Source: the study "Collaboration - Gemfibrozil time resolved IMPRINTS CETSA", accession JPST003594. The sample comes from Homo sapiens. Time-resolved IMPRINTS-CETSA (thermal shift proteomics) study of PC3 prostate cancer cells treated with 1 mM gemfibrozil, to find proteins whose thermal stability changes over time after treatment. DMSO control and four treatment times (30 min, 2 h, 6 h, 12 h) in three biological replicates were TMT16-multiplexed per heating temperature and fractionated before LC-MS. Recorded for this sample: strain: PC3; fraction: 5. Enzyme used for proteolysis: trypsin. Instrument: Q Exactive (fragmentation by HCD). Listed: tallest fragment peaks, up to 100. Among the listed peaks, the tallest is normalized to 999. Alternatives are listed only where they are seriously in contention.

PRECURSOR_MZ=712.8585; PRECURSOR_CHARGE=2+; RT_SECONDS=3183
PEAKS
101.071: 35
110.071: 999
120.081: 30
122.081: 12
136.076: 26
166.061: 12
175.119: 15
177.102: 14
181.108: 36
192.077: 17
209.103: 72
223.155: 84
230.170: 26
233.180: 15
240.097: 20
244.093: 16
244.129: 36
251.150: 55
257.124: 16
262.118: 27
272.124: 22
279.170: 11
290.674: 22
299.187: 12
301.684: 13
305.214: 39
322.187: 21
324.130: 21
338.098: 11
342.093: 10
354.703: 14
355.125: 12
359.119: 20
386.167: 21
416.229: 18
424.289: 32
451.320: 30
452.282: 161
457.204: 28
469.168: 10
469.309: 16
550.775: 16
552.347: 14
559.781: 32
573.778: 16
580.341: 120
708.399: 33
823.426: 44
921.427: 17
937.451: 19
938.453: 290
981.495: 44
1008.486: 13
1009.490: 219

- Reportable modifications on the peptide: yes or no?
  Yes, the peptide has a TMTpro tag on the N-terminus.

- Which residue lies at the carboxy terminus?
  Phenylalanine, F.

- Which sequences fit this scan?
  - (tmtpro)-FQQDDAHIF, probability 99%

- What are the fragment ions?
  101.071 [Q immonium] | 110.071 [H immonium] | 120.081 [F immonium] | 181.108 [internal-AH-CO] | 209.103 [internal-AH] | 223.155 [internal-HI-CO] | 244.093 [internal-QD] | 251.150 [internal-HI] | 257.124 [internal-QQ] | 279.170 [y2+] | 305.214 [whole tag] | 322.187 [internal-AHI] | 324.130 [internal-DAH] | 359.119 [internal-QDD] | 416.229 [y3+] | 424.289 [a1+] | 452.282 [b1+] | 552.347 [a2+] | 573.778 [b7++] | 580.341 [b2+] | 708.399 [b3+] | 823.426 [b4+] | 921.427 [b5-NH3+] | 938.453 [b5+] | 981.495 [a6+] | 1009.490 [b6+]

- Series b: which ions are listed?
  b1, b2, b3, b4, b5, b6 and b7.